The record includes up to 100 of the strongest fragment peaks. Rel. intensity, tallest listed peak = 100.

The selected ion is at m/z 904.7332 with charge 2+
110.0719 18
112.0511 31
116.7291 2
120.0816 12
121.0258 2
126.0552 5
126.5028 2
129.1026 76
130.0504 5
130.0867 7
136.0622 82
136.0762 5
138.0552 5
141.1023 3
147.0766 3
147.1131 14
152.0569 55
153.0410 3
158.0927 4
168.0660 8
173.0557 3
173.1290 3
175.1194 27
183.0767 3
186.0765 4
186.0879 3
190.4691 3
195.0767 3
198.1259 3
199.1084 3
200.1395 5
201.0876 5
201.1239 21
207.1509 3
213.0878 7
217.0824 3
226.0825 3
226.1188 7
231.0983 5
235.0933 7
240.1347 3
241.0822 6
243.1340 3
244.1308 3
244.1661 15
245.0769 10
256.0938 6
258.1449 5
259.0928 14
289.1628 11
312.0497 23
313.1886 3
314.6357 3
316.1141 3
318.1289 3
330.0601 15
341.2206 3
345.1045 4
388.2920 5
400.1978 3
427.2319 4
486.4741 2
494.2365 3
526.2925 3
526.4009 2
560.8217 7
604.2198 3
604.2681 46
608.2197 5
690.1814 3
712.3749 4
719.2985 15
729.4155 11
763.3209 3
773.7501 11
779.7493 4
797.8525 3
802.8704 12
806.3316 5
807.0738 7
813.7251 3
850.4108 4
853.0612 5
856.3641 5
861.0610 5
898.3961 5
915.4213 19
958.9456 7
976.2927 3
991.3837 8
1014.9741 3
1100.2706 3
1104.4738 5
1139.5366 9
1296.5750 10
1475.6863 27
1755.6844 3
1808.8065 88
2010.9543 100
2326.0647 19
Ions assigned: none made
Putative peptide: no peptide assigned
Measured neutral mass: 1807.452 Da

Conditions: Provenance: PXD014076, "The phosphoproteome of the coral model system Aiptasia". Organism: Exaiptasia diaphana. Conditions of this sample: material: whole anemones; extract: TiO2 phosphopeptide enrichment after high pH fractionation. Protease: trypsin. The peak lists were processed by MaxQuant, which moves fragments of known charge to their 1+ m/z.